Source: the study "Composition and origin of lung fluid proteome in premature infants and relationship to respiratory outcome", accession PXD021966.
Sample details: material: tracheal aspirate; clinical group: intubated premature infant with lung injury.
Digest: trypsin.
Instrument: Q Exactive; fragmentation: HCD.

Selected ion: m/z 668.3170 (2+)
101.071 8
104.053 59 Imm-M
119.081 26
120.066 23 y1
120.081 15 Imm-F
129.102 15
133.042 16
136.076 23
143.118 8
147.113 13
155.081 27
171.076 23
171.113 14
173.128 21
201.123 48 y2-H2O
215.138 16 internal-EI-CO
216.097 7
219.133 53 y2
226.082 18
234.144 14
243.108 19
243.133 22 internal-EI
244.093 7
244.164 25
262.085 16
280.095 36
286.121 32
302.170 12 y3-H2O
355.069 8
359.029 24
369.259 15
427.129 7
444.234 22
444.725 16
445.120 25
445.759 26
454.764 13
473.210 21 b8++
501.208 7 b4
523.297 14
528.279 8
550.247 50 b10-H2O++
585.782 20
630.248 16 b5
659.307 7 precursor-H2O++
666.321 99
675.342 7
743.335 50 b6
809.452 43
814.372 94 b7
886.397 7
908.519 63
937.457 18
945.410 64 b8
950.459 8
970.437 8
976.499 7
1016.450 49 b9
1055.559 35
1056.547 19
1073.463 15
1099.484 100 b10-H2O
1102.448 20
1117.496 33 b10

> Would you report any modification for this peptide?
No.

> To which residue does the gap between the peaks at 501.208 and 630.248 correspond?
The match is glutamate (E): gap 129.040, residue mass 129.043.

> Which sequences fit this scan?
{"FSHEEIAMATVT": "99%"}

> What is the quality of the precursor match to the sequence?
Referenced to the computed m/z of 668.3161, the error is +1.3 ppm.